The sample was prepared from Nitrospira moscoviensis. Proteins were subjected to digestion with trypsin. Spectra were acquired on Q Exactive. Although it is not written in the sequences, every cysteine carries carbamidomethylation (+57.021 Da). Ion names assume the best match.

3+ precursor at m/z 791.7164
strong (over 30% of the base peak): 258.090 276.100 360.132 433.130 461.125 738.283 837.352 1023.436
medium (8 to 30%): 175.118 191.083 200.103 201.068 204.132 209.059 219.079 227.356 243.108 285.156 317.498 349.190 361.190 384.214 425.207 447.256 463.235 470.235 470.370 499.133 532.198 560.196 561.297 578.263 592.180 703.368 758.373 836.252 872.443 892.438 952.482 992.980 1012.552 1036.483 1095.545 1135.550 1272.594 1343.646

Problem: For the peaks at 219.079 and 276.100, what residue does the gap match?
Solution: The match is glycine (G): gap 57.021, residue mass 57.021.

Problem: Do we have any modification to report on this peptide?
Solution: No, none to report.

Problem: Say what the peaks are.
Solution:
mz,ion
204.132,y2
447.256,y4
561.297,y5
703.368,y7
1036.483,y10
1135.550,y11
1272.594,y12
1343.646,y13
758.373,y15(2+)
992.980,y21(2+)
219.079,b2
276.100,b3
201.068,b2-18
258.090,b3-18
191.083,a2
243.108,GGQ internal
285.156,GLGG internal

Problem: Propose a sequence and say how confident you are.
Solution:
  MSGLGGQGAVTAAHVMAMAANKDGK - 99%

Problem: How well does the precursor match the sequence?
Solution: Calculated m/z 791.7206 implies an error of -5.3 ppm.

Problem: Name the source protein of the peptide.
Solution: Pyruvate:ferredoxin oxidoreductase gamma subunit (porC, A0A0K2G9G6), residues 10 to 34.

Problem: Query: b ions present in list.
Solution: b2 and b3.